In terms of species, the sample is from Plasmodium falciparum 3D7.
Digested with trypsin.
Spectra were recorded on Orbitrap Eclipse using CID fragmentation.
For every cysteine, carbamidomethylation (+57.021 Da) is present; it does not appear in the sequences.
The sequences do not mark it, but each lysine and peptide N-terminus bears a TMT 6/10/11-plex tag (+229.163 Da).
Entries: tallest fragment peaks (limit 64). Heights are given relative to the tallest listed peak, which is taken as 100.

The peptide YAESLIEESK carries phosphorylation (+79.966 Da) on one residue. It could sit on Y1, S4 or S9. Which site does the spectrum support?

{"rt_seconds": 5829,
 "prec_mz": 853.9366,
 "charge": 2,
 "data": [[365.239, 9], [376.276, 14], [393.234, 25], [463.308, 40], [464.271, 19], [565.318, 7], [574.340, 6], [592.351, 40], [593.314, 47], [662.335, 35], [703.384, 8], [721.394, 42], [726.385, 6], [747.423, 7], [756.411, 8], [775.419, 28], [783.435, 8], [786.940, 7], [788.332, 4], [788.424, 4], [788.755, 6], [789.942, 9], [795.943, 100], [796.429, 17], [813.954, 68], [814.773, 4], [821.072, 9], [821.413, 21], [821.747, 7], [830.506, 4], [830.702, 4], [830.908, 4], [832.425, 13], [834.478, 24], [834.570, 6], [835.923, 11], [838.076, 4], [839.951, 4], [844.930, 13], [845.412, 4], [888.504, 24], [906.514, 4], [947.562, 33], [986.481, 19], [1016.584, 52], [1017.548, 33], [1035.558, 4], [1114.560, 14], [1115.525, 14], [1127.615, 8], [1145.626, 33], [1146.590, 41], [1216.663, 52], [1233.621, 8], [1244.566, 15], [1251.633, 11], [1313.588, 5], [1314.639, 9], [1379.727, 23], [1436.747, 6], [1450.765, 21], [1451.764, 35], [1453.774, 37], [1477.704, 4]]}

On the basis of b1+ at 393.234, b2+ at 464.271 and b3+ at 593.314, the site that fits is S4, not Y1. The modification must be on S4, not on S9, to fit y2+ at 463.308, y3+ at 592.351 and y4+ at 721.394. It is on S4, making the peptide YAES[Phospho]LIEESK.

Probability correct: 0.99
Interpreted peaks: 376.28 -> y1+ +K, 463.31 -> y2+ +S, 592.35 -> y3+ +E, 721.39 -> y4+ +E, 834.48 -> y5+ +I, 947.56 -> y6+ +L, 1114.56 -> y7+ +S[Phospho], 1314.64 -> y9+ +AE, 393.23 -> b1+ +Y, 464.27 -> b2+ +A, 593.31 -> b3+ +E, 986.48 -> b6+ +S[Phospho]LI, 1115.53 -> b7+ +E, 1244.57 -> b8+ +E, 574.34 -> y3-H2O+, 703.38 -> y4-H2O+, 1016.58 -> y7-H3PO4+, 1145.63 -> y8-H3PO4+, 1216.66 -> y9-H3PO4+, 662.34 -> b4-H3PO4+, 775.42 -> b5-H3PO4+, 888.50 -> b6-H3PO4+, 1017.55 -> b7-H3PO4+, 1146.59 -> b8-H3PO4+, 1233.62 -> b9-H3PO4+, 1313.59 -> b9-H2O+, 365.24 -> a1+, 565.32 -> a3+, 844.93 -> p-H2O++